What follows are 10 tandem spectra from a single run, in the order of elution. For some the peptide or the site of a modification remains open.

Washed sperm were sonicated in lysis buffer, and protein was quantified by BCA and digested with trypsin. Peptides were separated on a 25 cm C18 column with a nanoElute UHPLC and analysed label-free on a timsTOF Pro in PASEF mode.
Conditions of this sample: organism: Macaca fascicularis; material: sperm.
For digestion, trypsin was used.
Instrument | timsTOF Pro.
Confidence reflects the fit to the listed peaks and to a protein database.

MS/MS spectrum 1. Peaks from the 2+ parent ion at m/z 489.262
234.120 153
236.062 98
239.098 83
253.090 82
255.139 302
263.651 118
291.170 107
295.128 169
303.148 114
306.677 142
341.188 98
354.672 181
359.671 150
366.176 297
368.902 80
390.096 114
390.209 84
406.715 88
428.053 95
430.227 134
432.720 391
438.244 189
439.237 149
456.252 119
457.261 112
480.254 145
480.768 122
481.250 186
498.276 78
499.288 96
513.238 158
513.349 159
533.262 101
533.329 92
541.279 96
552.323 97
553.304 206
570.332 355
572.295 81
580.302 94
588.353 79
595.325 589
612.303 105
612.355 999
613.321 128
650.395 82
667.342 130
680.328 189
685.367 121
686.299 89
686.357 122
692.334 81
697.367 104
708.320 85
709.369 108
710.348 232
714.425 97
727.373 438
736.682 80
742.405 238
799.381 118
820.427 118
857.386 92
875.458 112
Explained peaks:
612.355 → y5
595.325 → y5-NH3
727.373 → y6
432.720 → y7^2
255.139 → y2-NH3
366.176 → b3
710.348 → y6-NH3
438.244 → internal PSRP
480.254 → precursor-H2O^2
306.677 → y5^2
709.369 → y6-H2O
341.188 → internal PSR
498.276 → y4-NH3
Call: LHDPSRPR
Confidence in the match: 0.60

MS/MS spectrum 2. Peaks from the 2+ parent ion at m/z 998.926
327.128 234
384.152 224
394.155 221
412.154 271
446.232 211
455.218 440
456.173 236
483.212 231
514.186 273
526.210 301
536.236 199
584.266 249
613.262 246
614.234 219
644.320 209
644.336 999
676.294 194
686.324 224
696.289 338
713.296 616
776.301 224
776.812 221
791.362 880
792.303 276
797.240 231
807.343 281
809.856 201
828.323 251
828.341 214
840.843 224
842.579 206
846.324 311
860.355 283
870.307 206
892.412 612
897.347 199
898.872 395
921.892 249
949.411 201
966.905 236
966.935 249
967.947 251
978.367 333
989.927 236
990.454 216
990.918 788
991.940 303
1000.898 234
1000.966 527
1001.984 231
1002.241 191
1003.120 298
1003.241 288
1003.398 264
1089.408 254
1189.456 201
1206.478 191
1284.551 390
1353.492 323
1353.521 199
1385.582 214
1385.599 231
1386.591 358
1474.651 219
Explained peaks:
644.336 → y6
791.362 → y7
713.296 → b6
892.412 → y8
1284.551 → y11
1386.591 → y12 isotope
966.935 → precursor-CH4SO^2
989.927 → precursor-H2O^2
483.212 → b4
1385.599 → y12
828.341 → b7
446.232 → y4
949.411 → y16^2
1189.456 → b10-NH3
1353.521 → b11
1206.478 → b10
Call: VGYYETDNYTM(ox)PTPAMK
Confidence in the match: 0.90

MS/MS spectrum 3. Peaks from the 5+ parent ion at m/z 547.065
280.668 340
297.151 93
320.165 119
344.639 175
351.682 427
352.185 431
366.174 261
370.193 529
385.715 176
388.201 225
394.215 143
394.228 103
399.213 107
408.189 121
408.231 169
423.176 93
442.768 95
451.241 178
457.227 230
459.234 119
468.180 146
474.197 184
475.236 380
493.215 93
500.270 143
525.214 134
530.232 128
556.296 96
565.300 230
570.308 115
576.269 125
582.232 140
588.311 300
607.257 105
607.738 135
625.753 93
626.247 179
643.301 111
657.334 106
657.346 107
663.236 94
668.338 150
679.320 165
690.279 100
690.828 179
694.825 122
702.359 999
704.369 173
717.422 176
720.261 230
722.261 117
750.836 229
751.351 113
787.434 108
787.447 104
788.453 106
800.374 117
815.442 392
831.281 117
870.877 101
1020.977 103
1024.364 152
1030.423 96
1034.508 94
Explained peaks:
702.359 → b6
370.193 → b3-H2O
351.682 → b6^2
815.442 → b7
475.236 → b4
588.311 → b5
366.174 → internal HDI
457.227 → b4-H2O
750.836 → y13^2
388.201 → b3
717.422 → y6-CH4SO
408.231 → b7^2
668.338 → y5
408.189 → internal FLM(ox)
570.308 → b5-H2O
399.213 → b7-H2O^2
788.453 → a7 isotope
787.447 → a7
Call: HLHSLNLLSSEGGSHEHDINFLM(ox)K
Confidence in the match: 0.60

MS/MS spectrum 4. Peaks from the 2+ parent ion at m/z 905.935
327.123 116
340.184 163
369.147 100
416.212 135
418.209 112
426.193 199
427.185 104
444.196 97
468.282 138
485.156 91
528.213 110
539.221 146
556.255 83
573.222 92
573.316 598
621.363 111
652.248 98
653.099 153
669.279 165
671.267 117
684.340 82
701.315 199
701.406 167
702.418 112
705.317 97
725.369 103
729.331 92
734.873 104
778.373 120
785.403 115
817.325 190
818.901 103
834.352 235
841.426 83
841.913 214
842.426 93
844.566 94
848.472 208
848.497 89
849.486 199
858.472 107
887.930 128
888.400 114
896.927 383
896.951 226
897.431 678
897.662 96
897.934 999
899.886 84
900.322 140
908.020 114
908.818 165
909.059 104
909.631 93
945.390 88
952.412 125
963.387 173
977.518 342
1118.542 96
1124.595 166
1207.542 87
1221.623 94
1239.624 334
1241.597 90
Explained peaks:
897.934 → precursor-NH3^2 isotope
897.431 → precursor-NH3^2
573.316 → y5
977.518 → y8
834.352 → b8
896.951 → precursor-H2O^2
426.193 → b5-H2O
817.325 → b8-NH3
963.387 → b9
701.406 → y6
1124.595 → y9
669.279 → b7-H2O
340.184 → internal PEL
416.212 → a5
327.123 → b4-H2O
725.369 → y12-NH3^2
444.196 → b5
1221.623 → y10-NH3
848.497 → y7
945.390 → b9-H2O
841.426 → y15^2
684.340 → y11^2
Call: EAGSVENFEFKPELSK
Confidence in the match: 0.90

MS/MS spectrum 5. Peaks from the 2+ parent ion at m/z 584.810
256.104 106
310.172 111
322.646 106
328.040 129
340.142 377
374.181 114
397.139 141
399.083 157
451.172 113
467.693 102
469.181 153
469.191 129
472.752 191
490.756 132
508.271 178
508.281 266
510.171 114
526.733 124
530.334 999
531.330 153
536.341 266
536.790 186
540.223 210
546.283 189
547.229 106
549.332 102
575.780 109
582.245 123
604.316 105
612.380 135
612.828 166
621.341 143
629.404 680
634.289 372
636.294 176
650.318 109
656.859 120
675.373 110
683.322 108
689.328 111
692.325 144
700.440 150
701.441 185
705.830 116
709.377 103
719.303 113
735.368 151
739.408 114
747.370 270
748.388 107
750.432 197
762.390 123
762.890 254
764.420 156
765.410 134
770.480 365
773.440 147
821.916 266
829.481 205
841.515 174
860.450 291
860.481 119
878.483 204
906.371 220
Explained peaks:
530.334 → y5
629.404 → y6
340.142 → b3
540.223 → b5
829.481 → y8
472.752 → y9^2
700.440 → y7
612.380 → y6-NH3
469.191 → b4
451.172 → b4-H2O
Call: (pyro)-QLDEAVGKVAR
Confidence in the match: 0.90

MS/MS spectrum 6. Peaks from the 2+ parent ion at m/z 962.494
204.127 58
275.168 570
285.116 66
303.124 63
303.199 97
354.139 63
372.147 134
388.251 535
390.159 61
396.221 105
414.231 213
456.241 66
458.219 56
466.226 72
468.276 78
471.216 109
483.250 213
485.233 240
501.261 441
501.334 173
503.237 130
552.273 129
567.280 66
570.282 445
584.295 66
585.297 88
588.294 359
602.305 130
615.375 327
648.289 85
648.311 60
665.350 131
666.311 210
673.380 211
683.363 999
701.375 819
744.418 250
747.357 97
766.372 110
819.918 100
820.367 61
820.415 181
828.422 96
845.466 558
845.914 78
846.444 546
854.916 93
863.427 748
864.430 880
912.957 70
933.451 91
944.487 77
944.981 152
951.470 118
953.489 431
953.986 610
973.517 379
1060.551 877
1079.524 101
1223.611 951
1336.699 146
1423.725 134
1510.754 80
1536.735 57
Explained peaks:
683.363 → b7-H2O
1223.611 → y11
864.430 → b8
1060.551 → y10
701.375 → b7
863.427 → y16^2
953.986 → precursor-NH3^2
275.168 → y3
845.466 → y8
388.251 → y4
570.282 → b6-H2O
501.261 → b5
953.489 → precursor-H2O^2
973.517 → y9
588.294 → b6
615.375 → y6
744.418 → y7
414.231 → b4
483.250 → b5-H2O
673.380 → a7
820.415 → y15^2 isotope
501.334 → y5
1336.699 → y12
1423.725 → y13
951.470 → b9
396.221 → b4-H2O
1079.524 → b10
819.918 → y15^2
854.916 → y16-NH3^2
933.451 → b9-H2O
1510.754 → y14
912.957 → y17^2
285.116 → internal SQS-H2O
303.124 → internal SQS
390.159 → internal SQSS
1536.735 → b14
458.219 → internal TENL
Call: VVSQSSIYSQTENLIAGK
Confidence in the match: 0.99

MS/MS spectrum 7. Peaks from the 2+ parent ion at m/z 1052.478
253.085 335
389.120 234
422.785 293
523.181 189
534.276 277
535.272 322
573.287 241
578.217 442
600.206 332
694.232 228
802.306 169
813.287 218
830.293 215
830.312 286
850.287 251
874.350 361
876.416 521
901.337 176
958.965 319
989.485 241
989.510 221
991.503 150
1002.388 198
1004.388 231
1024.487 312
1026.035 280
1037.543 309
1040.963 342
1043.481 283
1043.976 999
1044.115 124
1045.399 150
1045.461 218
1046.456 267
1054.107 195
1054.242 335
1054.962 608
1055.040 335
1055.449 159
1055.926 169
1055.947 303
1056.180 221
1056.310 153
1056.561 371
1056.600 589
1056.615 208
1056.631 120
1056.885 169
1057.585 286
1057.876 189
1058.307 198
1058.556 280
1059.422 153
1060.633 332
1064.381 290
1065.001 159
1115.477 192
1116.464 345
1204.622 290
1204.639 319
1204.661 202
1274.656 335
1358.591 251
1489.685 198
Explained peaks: -
Call: none found

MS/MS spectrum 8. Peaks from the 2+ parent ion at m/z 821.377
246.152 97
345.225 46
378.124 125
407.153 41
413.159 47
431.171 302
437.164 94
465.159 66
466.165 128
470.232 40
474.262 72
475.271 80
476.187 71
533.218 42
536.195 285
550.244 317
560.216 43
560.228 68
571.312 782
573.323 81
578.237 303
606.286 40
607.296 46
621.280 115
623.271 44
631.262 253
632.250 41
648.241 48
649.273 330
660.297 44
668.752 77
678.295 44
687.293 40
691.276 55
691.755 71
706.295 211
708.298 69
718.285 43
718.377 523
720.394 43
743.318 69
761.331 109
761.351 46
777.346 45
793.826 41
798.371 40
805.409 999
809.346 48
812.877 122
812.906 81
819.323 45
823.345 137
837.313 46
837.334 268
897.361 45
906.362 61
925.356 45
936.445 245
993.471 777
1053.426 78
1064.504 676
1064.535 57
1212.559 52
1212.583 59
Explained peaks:
805.409 → y7
571.312 → y5
993.471 → y9
1064.504 → y10
718.377 → y6
649.273 → b6
550.244 → a5
578.237 → b5
431.171 → b4
837.334 → b8
631.262 → b6-H2O
936.445 → y8
706.295 → b7
378.124 → internal DDF
621.280 → a6
246.152 → y2
1053.426 → b10-H2O
474.262 → y4
560.228 → b5-H2O
906.362 → b9-H2O
413.159 → b4-H2O
819.323 → b8-H2O
678.295 → a7
606.286 → y11^2
Call: LSDDFAGMSFPEVAR
Confidence in the match: 0.99

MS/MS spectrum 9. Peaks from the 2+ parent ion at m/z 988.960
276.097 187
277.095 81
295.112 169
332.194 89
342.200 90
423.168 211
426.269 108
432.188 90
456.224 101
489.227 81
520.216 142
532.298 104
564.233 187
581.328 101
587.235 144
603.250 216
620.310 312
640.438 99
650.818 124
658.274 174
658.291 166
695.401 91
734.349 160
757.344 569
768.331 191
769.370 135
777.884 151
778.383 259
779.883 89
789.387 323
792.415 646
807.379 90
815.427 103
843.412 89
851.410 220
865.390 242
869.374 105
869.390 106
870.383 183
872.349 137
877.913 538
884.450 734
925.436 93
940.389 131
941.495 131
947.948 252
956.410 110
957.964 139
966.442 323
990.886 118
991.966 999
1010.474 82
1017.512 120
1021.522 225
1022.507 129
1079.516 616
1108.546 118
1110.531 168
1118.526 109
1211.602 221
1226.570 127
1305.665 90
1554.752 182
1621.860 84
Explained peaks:
792.415 → y7-NH3
778.383 → y14^2 isotope
1021.522 → y9
851.410 → y15^2
603.250 → b6-H2O
423.168 → b4
768.331 → b7
276.097 → b3
1554.752 → y14
777.884 → y14^2
520.216 → b5
769.370 → y14-NH3^2
1108.546 → y10
956.410 → b9
869.390 → b8
456.224 → b5-CH4SO
581.328 → y5
Call: GAM(ox)FPTFTSPDDLYTGIK
Confidence in the match: 0.90

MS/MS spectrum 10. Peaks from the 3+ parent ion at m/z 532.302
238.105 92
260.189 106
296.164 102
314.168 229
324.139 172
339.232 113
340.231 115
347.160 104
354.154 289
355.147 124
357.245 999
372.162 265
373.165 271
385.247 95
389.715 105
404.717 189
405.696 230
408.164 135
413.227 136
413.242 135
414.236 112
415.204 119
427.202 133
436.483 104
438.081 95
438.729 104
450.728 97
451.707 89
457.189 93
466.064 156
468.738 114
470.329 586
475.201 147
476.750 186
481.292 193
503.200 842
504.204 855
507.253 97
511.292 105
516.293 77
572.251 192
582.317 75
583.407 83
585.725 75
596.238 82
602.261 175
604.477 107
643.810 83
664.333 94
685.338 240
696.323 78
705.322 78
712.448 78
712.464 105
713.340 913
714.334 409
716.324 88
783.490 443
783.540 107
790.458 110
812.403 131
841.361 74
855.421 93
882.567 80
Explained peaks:
357.245 → y3
713.340 → b6
470.329 → y4
260.189 → y2
583.407 → y5
882.567 → y8
696.323 → b6-NH3
Call: NELELNEVALLPLK
Confidence in the match: 0.60
Next best: NELELNVEALLPLK, 0.30